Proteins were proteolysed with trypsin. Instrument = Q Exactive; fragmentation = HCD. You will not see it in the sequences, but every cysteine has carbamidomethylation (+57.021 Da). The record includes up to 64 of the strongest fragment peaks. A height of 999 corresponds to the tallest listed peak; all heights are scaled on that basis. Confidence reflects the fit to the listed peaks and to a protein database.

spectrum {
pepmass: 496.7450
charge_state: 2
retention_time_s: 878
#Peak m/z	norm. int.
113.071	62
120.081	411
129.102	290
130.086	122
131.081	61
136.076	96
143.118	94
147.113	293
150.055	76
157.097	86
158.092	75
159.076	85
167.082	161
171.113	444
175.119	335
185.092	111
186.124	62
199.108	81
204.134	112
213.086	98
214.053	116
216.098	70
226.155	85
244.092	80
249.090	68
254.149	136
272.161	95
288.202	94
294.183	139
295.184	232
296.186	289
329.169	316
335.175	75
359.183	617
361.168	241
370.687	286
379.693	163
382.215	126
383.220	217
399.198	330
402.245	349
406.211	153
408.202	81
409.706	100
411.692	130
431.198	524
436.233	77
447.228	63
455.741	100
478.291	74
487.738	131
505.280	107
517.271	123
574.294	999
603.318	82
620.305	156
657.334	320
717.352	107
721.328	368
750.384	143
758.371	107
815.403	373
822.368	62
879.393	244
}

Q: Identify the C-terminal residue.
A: The residue is arginine (R).

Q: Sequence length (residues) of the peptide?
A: 9 residues.

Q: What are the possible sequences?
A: LGTM[+15.9949]GDNLR
Match probability: 0.99

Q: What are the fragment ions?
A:
| m/z | ion |
|---|---|
| 574.294 | y5 |
| 431.198 | y8-18^2 |
| 171.113 | b2 |
| 815.403 | y8-64 |
| 721.328 | y6 |
| 402.245 | y3 |
| 175.119 | y1 |
| 657.334 | y6-64 |
| 329.169 | y6-64^2 |
| 879.393 | y8 |
| 361.168 | y6^2 |
| 379.693 | y7-64^2 |
| 254.149 | b3-18 |
| 487.738 | parent-18^2 |
| 411.692 | y7^2 |
| 517.271 | y4 |
| 272.161 | b3 |
| 143.118 | a2 |
| 288.202 | y2 |
| 158.092 | y1-17 |
| 822.368 | y7 |

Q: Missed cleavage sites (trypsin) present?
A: Missed sites: 0.

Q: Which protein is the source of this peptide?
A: Complement C1q-like protein 2 isoform X1 (LOC106601034, A0A1S3R8C1), residues 67 to 75.

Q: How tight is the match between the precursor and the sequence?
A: -0.2 ppm, based on a calculated m/z of 496.7451.

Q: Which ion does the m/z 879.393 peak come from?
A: m/z 879.393, ion y8, the last 8 residues (GTMGDNLR), charge 1+.